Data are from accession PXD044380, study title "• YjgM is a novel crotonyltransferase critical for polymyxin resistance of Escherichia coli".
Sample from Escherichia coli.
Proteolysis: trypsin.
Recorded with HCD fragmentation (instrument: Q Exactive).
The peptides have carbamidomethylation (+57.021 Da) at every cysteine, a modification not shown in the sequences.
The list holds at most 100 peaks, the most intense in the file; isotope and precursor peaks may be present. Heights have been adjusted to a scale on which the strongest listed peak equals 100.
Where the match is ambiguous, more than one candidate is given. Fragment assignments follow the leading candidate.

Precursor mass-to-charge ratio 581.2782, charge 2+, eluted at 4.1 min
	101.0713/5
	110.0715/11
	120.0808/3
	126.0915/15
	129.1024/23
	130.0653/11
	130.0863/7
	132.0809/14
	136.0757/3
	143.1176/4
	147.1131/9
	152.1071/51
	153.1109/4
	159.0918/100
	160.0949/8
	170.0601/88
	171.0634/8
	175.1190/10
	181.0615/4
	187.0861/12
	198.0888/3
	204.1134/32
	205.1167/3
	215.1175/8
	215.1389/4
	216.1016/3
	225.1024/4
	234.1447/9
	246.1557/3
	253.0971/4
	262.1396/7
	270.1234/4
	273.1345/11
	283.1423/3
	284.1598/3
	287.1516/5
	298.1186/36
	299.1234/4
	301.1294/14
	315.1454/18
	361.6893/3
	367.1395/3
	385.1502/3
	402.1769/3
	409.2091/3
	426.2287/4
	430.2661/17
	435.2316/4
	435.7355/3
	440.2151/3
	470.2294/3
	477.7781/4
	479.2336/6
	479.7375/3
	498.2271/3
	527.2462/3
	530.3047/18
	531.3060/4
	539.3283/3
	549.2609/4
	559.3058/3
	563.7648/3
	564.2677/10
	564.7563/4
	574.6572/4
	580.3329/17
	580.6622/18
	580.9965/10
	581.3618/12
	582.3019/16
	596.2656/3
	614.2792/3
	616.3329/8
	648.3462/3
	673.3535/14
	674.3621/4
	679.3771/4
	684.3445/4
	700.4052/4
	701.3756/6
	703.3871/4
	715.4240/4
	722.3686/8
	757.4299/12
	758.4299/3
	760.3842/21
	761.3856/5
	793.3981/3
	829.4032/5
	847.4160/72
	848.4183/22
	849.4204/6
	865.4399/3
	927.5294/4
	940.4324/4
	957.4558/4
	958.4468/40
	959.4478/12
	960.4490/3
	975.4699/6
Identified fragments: 147.1131 [y_1], 234.1447 [y_2], 430.2661 [y_3], 559.3058 [y_4], 616.3329 [y_5], 673.3535 [y_6], 760.3842 [y_7], 847.4160 [y_8], 975.4699 [y_9], 315.1454 [b_2], 402.1769 [b_3], 129.1024 [y_1-H2O], 130.0863 [y_1-NH3], 829.4032 [y_8-H2O], 957.4558 [y_9-H2O], 958.4468 [y_9-NH3], 479.2336 [y_9-H2O^2], 298.1186 [b_2-NH3], 385.1502 [b_3-NH3], 287.1516 [a_2], 284.1598 [internal K[Crotonyl]S], 440.2151 [internal GGEK[Crotonyl]], 101.0713 [Q immonium], 159.0918 [W immonium], 160.0949 [W immonium isotope], 299.1234 [b_2-NH3 isotope], 479.7375 [y_9-H2O^2 isotope], 674.3621 [y_6 isotope], 761.3856 [y_7 isotope], 848.4183 [y_8 isotope], 849.4204 [y_8 2nd isotope], 959.4478 [y_9-NH3 isotope], 960.4490 [y_9-NH3 2nd isotope]
Call: WQSSGGEK[Crotonyl]SK (prob. 99%)
PTMs: crotonylation on K8; Formula: C50H76N14O18; Monoisotopic mass: 1160.5462 Da; Error: -3.7 ppm; Intensity explained: 46%; From protein: Biosynthetic arginine decarboxylase (speA, Q8XCX9); Position in protein: 233-242; Taxon: Escherichia coli; Measured neutral mass: 1160.542 Da